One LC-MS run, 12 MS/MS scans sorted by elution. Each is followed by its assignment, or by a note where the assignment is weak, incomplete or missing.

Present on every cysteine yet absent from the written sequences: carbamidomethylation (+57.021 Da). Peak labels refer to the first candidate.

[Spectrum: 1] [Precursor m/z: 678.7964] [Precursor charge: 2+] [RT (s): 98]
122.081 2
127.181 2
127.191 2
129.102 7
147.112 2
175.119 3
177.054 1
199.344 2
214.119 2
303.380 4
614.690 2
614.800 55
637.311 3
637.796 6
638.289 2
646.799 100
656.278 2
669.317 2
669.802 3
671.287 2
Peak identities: no assignments
Assignment: not identified

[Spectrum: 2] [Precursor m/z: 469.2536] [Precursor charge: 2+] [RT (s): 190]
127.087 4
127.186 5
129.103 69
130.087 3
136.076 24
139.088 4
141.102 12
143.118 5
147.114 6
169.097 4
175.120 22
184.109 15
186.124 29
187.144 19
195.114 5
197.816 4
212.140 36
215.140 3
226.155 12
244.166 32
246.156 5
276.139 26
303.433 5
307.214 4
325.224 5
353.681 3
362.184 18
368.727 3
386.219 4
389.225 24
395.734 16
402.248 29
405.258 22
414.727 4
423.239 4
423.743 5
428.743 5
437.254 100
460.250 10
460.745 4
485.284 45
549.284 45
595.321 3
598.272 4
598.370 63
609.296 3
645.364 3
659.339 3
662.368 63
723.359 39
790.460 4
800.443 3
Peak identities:
175.120 y(1)
246.156 y(2)
402.248 y(4)
549.284 y(5)
662.368 y(6)
790.460 y(7)
395.734 y(7)^2
276.139 b(2)
389.225 b(3)
485.284 y(5)-CH4SO
598.370 y(6)-CH4SO
212.140 b(2)-CH4SO
325.224 b(3)-CH4SO
437.254 parent-CH4SO^2
460.250 parent-H2O^2
460.745 parent-NH3^2
Assignment: M[+15.9949]KIM[+15.9949]GVAR
Conf.: 85%
Also possible: other 15%

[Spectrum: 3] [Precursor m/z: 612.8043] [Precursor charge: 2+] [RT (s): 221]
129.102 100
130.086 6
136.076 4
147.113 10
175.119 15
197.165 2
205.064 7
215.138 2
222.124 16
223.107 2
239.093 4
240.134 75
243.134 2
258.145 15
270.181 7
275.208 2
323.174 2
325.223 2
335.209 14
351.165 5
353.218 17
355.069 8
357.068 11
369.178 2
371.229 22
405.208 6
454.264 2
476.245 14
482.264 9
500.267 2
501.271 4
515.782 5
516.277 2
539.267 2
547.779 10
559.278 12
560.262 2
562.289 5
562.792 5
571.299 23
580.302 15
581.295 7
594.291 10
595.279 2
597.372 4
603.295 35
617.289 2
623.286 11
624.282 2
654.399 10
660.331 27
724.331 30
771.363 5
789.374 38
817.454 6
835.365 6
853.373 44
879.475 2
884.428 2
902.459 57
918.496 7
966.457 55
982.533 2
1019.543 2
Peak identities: no assignments
Assignment: unassigned

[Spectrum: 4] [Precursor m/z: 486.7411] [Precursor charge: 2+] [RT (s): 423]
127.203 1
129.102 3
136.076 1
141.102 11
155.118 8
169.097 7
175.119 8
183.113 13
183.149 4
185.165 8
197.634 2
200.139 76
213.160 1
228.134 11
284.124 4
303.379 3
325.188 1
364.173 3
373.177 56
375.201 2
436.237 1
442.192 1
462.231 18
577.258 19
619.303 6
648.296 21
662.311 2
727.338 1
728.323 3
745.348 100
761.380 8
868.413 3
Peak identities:
175.119 y(1)
375.201 y(3)
462.231 y(4)
577.258 y(5)
648.296 y(6)
745.348 y(7)
373.177 y(7)^2
228.134 b(2)
325.188 b(3)
727.338 y(7)-H2O
728.323 y(7)-NH3
364.173 y(7)-H2O^2
200.139 a(2)
141.102 internal PA-CO
169.097 internal PA
284.124 internal PAD
442.192 internal PADSA
Assignment: NLPADSAER
Conf.: 98%
Also possible: nothing close

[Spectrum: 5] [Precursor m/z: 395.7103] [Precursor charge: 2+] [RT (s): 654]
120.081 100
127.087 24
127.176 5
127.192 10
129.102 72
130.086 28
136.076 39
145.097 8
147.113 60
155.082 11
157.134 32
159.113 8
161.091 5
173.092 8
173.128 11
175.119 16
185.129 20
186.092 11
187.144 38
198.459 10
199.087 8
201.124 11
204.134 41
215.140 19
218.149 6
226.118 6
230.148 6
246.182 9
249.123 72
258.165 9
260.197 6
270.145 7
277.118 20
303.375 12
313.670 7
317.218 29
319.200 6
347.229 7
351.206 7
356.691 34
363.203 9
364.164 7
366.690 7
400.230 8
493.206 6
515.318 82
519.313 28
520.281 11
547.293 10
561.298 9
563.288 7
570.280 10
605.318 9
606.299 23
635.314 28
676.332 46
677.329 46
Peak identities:
147.113 y(1)
204.134 y(2)
364.164 y(3)
493.206 y(4)
606.299 y(5)
677.329 y(6)
185.129 b(2)
129.102 y(1)-H2O
130.086 y(1)-NH3
157.134 a(2)
Assignment: IALECGK
Conf.: 90%
Also possible: nothing close

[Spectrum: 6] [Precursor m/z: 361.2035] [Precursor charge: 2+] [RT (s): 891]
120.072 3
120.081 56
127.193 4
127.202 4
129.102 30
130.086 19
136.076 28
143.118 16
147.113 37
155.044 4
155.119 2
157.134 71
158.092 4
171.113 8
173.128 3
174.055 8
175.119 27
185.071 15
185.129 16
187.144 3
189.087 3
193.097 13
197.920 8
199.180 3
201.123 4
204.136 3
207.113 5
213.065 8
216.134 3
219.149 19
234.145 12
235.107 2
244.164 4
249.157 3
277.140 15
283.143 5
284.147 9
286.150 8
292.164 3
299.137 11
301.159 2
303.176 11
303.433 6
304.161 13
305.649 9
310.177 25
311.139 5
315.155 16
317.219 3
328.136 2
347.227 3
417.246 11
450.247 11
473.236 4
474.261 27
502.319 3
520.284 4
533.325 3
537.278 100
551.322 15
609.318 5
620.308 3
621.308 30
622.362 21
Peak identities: no assignments
Assignment: unassigned

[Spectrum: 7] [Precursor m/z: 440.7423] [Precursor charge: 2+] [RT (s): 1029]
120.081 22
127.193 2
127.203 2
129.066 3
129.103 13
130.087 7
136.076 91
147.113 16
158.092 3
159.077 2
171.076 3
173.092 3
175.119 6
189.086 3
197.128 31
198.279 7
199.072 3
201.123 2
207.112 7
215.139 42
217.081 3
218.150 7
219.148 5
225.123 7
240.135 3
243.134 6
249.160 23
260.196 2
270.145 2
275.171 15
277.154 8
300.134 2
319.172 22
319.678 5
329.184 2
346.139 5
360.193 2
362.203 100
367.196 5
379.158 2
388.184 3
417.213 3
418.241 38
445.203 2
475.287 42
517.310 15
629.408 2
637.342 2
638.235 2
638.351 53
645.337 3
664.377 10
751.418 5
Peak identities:
147.113 y(1)
218.150 y(2)
275.171 y(3)
362.203 y(4)
475.287 y(5)
638.351 y(6)
319.678 y(6)^2
243.134 b(2)
129.103 y(1)-H2O
130.087 y(1)-NH3
201.123 y(2)-NH3
173.092 y(4)-NH3^2
225.123 b(2)-H2O
388.184 b(3)-H2O
215.139 a(2)
129.066 internal GA
249.160 internal LY-CO
277.154 internal LY
329.184 internal ISGA
136.076 imm. Y
Assignment: ELYISGAK
Conf.: 95%
Also possible: nothing close
Probably mixed in: ESFVVGSR, charge 2, m/z 440.73; its peaks: y(1) 175.119, b(2) 217.081, y(3) 319.172, y(4) 418.241, y(5) 517.310, y(6) 664.377

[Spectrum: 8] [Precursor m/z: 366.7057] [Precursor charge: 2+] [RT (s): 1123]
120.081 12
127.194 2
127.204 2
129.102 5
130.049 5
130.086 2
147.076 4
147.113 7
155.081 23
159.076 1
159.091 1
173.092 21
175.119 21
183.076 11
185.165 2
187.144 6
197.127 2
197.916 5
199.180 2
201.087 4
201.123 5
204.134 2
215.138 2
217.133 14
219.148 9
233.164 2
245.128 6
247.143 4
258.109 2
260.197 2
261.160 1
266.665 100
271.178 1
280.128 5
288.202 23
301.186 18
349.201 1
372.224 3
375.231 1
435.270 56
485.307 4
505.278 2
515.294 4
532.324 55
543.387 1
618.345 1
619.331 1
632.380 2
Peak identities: no assignments
Assignment: unassigned

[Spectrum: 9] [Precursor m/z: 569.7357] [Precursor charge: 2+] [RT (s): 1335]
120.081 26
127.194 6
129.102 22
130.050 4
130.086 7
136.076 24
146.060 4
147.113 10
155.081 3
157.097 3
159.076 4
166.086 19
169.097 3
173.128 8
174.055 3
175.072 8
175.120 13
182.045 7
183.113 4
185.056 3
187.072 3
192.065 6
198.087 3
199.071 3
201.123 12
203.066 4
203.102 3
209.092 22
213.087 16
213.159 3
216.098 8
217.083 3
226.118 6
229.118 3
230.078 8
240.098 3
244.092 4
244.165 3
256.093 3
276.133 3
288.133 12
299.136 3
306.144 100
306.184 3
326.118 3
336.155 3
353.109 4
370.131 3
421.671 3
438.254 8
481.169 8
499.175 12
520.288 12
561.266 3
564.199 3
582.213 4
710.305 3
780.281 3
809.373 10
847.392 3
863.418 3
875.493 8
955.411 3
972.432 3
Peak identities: no assignments
Assignment: none found

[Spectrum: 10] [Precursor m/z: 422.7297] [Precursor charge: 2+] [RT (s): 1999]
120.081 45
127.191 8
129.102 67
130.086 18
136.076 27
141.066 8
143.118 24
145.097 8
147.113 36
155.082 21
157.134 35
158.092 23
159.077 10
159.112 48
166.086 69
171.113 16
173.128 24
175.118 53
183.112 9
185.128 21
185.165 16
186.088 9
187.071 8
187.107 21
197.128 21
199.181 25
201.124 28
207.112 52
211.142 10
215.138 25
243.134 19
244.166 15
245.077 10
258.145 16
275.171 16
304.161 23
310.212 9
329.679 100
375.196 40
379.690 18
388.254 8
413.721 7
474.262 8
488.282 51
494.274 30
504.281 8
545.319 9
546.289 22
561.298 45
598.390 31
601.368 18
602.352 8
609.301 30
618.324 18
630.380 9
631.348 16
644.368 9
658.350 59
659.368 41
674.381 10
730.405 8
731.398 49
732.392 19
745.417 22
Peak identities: no assignments
Assignment: none found

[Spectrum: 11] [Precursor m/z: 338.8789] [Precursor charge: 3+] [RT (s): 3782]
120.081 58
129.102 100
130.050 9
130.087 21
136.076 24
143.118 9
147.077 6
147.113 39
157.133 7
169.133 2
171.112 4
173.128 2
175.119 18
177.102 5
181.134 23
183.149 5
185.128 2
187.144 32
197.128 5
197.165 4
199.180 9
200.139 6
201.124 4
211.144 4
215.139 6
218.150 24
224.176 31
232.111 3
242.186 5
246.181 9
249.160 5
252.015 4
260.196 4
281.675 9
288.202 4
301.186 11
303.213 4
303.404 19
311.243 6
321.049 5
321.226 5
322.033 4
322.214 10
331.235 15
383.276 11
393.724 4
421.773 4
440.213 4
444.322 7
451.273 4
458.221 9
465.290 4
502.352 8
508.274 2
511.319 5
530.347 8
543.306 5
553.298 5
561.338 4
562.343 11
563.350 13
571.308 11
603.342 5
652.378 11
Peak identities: no assignments
Assignment: unassigned

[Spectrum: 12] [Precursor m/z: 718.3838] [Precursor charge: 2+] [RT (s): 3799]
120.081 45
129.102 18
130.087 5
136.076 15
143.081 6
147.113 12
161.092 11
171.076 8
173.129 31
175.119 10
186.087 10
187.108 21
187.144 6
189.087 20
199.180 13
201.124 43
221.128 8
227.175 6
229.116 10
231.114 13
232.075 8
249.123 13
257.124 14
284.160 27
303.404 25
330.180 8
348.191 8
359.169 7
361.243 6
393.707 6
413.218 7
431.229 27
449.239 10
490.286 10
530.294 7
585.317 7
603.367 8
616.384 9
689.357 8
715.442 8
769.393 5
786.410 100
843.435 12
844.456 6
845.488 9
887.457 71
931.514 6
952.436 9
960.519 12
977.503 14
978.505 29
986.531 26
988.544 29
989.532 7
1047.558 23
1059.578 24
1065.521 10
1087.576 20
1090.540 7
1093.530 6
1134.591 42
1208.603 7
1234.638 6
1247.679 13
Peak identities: no assignments
Assignment: no reliable match
Several fragments fit a peptide of similar m/z: SLFTVTPGSEQIR, charge 2, m/z 717.88; its peaks: y(1) 175.119, b(2) 201.124, b(3) 348.191, b(4) 449.239, y(6) 689.357, y(7) 786.410, y(8) 887.457, y(9) 986.531, y(10) 1087.576, y(11) 1234.638

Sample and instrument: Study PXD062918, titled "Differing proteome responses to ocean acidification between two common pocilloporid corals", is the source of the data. The specimen is from Stylophora pistillata. Experimental condition: material: whole body tissue; treatment: seawater pCO2 ~480 ppm (control); time: 62 days; medium: seawater at 28 C; method: Q Exactive HF, label-free. Proteins were subjected to digestion with trypsin. The spectra were recorded with HCD fragmentation.